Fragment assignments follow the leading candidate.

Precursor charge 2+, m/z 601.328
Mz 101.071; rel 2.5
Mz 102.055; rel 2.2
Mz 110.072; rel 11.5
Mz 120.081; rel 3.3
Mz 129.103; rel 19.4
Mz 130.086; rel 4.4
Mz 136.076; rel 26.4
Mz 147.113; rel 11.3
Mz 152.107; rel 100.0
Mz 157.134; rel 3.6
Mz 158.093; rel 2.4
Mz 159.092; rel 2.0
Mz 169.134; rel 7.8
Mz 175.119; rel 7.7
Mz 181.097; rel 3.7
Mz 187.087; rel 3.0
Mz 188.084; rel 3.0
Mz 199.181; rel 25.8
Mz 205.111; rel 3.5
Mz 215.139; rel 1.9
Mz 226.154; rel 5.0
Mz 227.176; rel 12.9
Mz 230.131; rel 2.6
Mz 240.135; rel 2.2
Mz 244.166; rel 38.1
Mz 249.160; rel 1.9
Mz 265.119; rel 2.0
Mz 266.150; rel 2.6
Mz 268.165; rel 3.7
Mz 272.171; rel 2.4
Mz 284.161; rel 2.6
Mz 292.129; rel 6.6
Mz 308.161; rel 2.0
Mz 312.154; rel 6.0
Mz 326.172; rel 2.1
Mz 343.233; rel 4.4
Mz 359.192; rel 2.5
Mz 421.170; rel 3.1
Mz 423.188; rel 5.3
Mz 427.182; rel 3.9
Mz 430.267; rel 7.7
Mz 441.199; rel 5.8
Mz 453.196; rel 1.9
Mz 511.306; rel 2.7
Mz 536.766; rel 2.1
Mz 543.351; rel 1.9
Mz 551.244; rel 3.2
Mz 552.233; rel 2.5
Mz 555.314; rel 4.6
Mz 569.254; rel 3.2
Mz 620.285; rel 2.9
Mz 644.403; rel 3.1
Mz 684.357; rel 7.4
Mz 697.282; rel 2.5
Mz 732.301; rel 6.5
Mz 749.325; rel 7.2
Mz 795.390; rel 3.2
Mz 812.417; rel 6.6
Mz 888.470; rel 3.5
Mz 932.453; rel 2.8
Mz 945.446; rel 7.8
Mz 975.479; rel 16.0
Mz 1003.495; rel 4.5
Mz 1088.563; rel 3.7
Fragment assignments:
m/z 147.113: y1 +K
m/z 244.166: y2 +P
m/z 359.192: y3 +D
m/z 555.314: y4 +K(cr)
m/z 684.357: y5 +E
m/z 812.417: y6 +Q
m/z 975.479: y7 +Y
m/z 1088.563: y8 +L
m/z 227.176: b2 +IL
m/z 129.103: y1-H2O
m/z 130.086: y1-NH3
m/z 226.154: y2-H2O
m/z 795.390: y6-NH3
m/z 199.181: a2
m/z 421.170: internal-YQE
m/z 423.188: internal-EK(cr)D-H2O
m/z 441.199: internal-EK(cr)D
m/z 569.254: internal-QEK(cr)D
m/z 101.071: imm. Q
m/z 102.055: imm. E
m/z 136.076: imm. Y
Assignment: ILYQEK(cr)DPK (prob. 0.99)
Matched intensity: 45% | Bond coverage: 8 of 8 | From protein: Protein FdhE (fdhE, P13024) | Location: 264-272 | Observed mass: 1200.641 Da | Order not fixed by the main ion series: none

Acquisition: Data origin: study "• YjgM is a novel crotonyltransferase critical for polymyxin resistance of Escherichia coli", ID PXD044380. Organism: Escherichia coli. Conditions of this sample: material: whole-cell protein; genotype: wild type; extract: crotonyl-lysine peptide enrichment. Protease for the digest: trypsin. MS instrument: Q Exactive | fragmentation: HCD.